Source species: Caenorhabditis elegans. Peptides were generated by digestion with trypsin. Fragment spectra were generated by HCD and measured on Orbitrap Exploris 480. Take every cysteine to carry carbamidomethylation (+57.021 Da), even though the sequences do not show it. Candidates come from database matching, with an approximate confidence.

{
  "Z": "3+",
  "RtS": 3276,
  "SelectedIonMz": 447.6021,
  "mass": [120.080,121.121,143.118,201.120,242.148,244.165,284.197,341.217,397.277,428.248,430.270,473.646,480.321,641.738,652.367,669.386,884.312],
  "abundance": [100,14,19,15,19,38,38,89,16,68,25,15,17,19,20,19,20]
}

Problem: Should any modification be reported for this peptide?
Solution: No.

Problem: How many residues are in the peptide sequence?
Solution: It has 12 residues.

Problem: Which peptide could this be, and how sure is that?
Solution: IGLIQFQISPPK, almost certain

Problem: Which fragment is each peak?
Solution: 120.080 (immonium F), 143.118 (a2), 242.148 (int(IQ)), 244.165 (y2), 284.197 (b3), 341.217 (y3), 397.277 (b4), 428.248 (y4), 652.367 (y6-NH3), 669.386 (y6)

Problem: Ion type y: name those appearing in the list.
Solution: y2, y3, y4 and y6.

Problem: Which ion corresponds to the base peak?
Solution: The peak at m/z 120.080 comes from immonium F, that is, the immonium ion of phenylalanine.